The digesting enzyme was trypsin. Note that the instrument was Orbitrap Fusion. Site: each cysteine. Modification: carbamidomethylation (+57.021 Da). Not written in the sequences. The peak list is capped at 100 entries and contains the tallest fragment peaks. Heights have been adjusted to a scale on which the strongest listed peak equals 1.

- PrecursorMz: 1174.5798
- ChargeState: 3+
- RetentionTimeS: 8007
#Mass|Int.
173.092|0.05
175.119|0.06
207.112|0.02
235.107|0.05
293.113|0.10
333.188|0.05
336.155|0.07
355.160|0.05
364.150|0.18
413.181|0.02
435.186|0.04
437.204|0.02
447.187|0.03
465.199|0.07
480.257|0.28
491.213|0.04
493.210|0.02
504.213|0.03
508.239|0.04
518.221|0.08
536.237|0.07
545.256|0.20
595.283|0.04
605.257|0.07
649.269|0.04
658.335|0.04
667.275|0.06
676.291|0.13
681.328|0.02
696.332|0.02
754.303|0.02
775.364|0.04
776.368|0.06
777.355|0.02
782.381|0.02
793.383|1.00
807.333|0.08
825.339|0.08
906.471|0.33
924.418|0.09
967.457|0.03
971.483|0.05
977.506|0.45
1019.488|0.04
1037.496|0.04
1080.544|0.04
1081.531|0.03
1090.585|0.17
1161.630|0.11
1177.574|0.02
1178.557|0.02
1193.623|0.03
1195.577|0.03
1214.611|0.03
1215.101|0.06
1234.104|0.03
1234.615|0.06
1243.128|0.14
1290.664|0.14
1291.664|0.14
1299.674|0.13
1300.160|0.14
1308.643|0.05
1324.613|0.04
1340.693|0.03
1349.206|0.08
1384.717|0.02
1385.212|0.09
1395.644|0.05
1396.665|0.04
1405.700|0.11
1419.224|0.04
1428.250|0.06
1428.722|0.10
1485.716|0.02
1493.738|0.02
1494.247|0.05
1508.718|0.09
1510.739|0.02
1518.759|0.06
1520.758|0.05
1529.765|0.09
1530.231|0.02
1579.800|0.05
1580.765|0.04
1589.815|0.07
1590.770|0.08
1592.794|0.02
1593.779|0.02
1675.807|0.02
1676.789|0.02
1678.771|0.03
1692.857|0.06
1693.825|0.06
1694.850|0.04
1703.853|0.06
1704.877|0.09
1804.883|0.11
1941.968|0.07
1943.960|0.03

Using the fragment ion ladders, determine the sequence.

The precursor's neutral mass is 3520.718 Da, given m/z 1174.5798 and charge 3+.

In the y series, reading runs from the C-terminus and begins at water plus a proton (19.018):
y1 175.119: +156.101 = R
y3 333.188: +158.069 = a mass that would fit A + S, or G + T
y4 480.257: +147.069 = F
y5 595.283: +115.026 = D
y6 696.332: +101.049 = T
y7 793.383: +97.051 = P
y8 906.471: +113.088 = L/I
y9 977.506: +71.035 = A
y10 1090.585: +113.079 = L/I
y11 1161.630: +71.045 = A
y12 1290.664: +129.034 = E
y13 1405.700: +115.036 = D
y15 1589.815: +184.115 = a mass that would fit A + L/I
y16 1703.853: +114.038 = N
y17 1804.883: +101.030 = T
Mass difference, last y ion to MH+: 1716.84 = residues not identified by this step

b ladder (N-terminus first), start = proton (1.007):
b2 173.092: +172.085 = a mass that would fit A + T
b3 336.155: +163.063 = Y
b4 465.199: +129.044 = E
b5 536.237: +71.038 = A
b6 667.275: +131.038 = M
b7 754.303: +87.028 = S
b8 825.339: +71.036 = A
b9 924.418: +99.079 = V
b10 1037.496: +113.078 = L/I
b ion 1580.765: +543.269 = residues not identified by this step

The complement of y 1804.883 lies 137.08 from b 1580.765: H

Together the steps give <172.085>YEAMSAVL<543.269>HTN<184.115>DEALALPTDF<158.069>R, with each open stretch written as its mass. Read L as L or I.

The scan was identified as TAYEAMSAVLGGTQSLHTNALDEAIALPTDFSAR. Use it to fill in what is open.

172.085 Da is TA, whose residues add up to 172.085.
543.269 Da is GGTQSL, whose residues add up to 543.265.
184.115 Da is AL, whose residues add up to 184.121.
158.069 Da is SA, whose residues add up to 158.069.
The whole peptide comes to 3520.714 Da, against 3520.718 measured.

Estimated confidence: 99%
Ion assignments:
* 173.09 = b2
* 175.12 = y1
* 207.11 = int(AY-CO)
* 235.11 = int(AY)
* 293.11 = int(YE)
* 333.19 = y3
* 336.16 = b3
* 364.15 = int(AYE)
* 435.19 = int(AYEA)
* 437.20 = a4
* 447.19 = b4-H2O
* 465.20 = b4
* 480.26 = y4
* 508.24 = a5
* 518.22 = b5-H2O
* 536.24 = b5
* 595.28 = y5
* 649.27 = b6-H2O
* 667.28 = b6
* 696.33 = y6
* 754.30 = b7
* 775.36 = y7-H2O
* 776.37 = y7-NH3
* 793.38 = y7
* 807.33 = b8-H2O
* 825.34 = b8
* 906.47 = y8
* 924.42 = b9
* 971.48 = y18 2+
* 977.51 = y9
* 1019.49 = b10-H2O
* 1037.50 = b10
* 1090.59 = y10
* 1161.63 = y11
* 1177.57 = y22-NH3 2+
* 1214.61 = y23 2+
* 1234.10 = y24-H2O 2+
* 1234.62 = y24-NH3 2+
* 1243.13 = y24 2+
* 1290.66 = y12
* 1291.66 = y12 isotope
* 1299.67 = y25 2+
* 1308.64 = b26 2+
* 1340.69 = y26-NH3 2+
* 1349.21 = y26 2+
* 1384.72 = y27 2+
* 1405.70 = y13
* 1419.22 = y28-H2O 2+
* 1428.25 = y28 2+
* 1493.74 = y29 2+
* 1494.25 = y29 2+ isotope
* 1518.76 = y14
* 1520.76 = y30-NH3 2+
* 1580.77 = b16
* 1589.82 = y15
* 1593.78 = y31 2+
* 1703.85 = y16
* 1804.88 = y17
* 1941.97 = y18